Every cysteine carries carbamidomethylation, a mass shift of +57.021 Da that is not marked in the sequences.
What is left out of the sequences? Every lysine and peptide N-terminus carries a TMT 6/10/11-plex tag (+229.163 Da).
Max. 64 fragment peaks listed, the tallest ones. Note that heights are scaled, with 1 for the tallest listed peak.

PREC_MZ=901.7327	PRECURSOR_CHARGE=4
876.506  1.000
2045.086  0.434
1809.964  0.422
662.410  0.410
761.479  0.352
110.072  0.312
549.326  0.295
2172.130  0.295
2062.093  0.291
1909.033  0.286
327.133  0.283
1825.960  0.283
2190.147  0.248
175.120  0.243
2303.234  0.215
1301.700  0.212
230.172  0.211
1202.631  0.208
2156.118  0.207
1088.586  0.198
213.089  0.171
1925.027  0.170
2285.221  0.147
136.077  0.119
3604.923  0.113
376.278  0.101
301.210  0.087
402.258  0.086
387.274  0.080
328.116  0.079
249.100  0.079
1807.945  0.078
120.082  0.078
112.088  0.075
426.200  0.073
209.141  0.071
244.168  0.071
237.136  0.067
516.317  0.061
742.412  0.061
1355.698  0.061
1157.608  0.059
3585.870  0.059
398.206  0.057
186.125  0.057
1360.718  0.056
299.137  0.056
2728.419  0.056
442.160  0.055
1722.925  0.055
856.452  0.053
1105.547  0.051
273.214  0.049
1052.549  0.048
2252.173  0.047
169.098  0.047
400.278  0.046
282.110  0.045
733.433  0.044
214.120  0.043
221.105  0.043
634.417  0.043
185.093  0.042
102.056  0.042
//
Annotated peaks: {"102.056": "imm. E", "110.072": "imm. H", "112.088": "imm. R-NH3", "120.082": "imm. F", "175.120": "y1", "185.093": "internal-DP-CO", "186.125": "internal-NV-CO", "213.089": "internal-DP", "214.120": "internal-NV", "230.172": "intact tag", "273.214": "a1", "301.210": "b1", "327.133": "internal-PDN", "328.116": "internal-DPD", "387.274": "y3", "402.258": "b2", "426.200": "internal-PDNV", "442.160": "internal-DPDN", "516.317": "y4", "549.326": "b3", "634.417": "a4", "662.410": "b4", "742.412": "y6", "761.479": "b5", "856.452": "y7", "876.506": "b6", "1052.549": "y9-NH3", "1088.586": "b8", "1202.631": "b9", "1301.700": "b10", "1722.925": "y15", "1809.964": "y16", "1909.033": "y17", "2062.093": "y18", "2172.130": "y19-H2O", "2190.147": "y19", "2285.221": "y20-H2O", "2303.234": "y20", "2728.419": "y24"}
Best hit: ATFIVDPDNVIQH(+15.99)VSVNNLNVGRNPEEVLR
Estimated confidence: 0.65

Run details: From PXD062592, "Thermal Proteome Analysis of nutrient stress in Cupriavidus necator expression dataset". The analysed material came from Cupriavidus necator H16. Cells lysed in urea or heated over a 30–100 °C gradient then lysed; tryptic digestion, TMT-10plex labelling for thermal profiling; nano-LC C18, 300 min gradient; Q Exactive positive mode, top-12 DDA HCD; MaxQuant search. Sample details: strain: H16; material: cells. The proteins were cleaved with trypsin. Measurements were performed with Q Exactive as the instrument. Peaks come from MaxQuant's processed lists, in which most multiply charged fragments are given as 1+.